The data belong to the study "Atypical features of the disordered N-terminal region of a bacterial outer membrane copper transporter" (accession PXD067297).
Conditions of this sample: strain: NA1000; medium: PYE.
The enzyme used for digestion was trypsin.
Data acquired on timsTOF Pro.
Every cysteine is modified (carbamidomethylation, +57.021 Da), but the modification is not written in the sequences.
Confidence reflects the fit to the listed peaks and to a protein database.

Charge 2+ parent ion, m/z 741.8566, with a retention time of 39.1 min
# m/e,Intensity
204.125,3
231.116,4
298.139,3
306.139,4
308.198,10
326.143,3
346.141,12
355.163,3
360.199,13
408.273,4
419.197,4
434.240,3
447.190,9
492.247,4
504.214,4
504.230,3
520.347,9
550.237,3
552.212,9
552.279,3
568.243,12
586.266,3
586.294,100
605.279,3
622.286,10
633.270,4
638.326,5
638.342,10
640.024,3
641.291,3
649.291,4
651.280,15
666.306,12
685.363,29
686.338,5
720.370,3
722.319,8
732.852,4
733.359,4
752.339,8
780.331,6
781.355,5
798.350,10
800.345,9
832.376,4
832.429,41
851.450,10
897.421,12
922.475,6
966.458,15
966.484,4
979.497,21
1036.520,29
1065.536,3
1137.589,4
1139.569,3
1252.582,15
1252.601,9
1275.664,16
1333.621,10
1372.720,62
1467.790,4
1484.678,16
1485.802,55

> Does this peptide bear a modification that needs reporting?
No, there is none to report.

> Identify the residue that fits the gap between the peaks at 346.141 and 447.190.
Observed 101.049, residue mass 101.048, matched to threonine (T).

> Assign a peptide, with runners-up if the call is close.
MVDTGFFVPEGQR
P(correct): 0.99
Could also be: -

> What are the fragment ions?
231.116 b2 | 346.141 b3 | 360.199 y3 | 419.197 a4 | 447.190 b4 | 504.214 b5 | 586.294 y5 | 633.270 b6-H2O | 651.280 b6 | 685.363 y6 | 732.852 p-H2O 2+ | 733.359 p-H2O 2+ M+1 | 780.331 b7-H2O | 798.350 b7 | 832.429 y7 | 897.421 b8 | 979.497 y8 | 1036.520 y9 | 1137.589 y10 | 1252.601 y11

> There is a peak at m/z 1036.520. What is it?
That's y9 at m/z 1036.520, in other words the last 9 residues (GFFVPEGQR), charge 1+.